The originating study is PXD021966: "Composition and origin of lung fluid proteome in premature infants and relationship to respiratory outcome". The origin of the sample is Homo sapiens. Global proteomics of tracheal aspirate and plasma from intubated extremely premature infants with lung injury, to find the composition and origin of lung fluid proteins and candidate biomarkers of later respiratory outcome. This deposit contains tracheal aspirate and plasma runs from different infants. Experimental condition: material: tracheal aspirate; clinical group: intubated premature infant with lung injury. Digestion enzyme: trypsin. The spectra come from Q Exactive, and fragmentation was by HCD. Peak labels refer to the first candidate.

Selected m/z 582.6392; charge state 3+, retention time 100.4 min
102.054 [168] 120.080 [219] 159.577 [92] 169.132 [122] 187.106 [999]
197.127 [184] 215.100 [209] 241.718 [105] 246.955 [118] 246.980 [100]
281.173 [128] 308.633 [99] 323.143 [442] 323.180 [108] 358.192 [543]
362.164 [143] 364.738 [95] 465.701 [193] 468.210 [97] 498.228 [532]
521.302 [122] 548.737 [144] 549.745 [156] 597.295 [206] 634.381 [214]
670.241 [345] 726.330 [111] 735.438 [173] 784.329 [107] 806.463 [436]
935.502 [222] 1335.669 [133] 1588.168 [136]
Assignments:
y4	521.302
y5 +L	634.381
y6 +T	735.438
y7 +A	806.463
y8 +E	935.502
y11 +WDV	1335.669
b2 +DV	215.100
b5 +PVW	597.295
a2	187.106
internal VP-CO	169.132
internal VP	197.127
internal PVWD	498.228
internal PVWDVE	726.330
Imm-E	102.054
Imm-F	120.080
Call: DVPVWDVEATLNFLK
Est. probability: 99%
Other possibilities: n/a
Share of listed intensity explained: 56% | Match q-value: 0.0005 | Source protein: Sulfhydryl oxidase 1 (QSOX1, O00391) | Position in protein: 518-532 | Organism: Homo sapiens | Peptide ends: one end was not made by the enzyme | Stretches of unproven order: D1-V2, P3-V4, D6-V7, N12-K15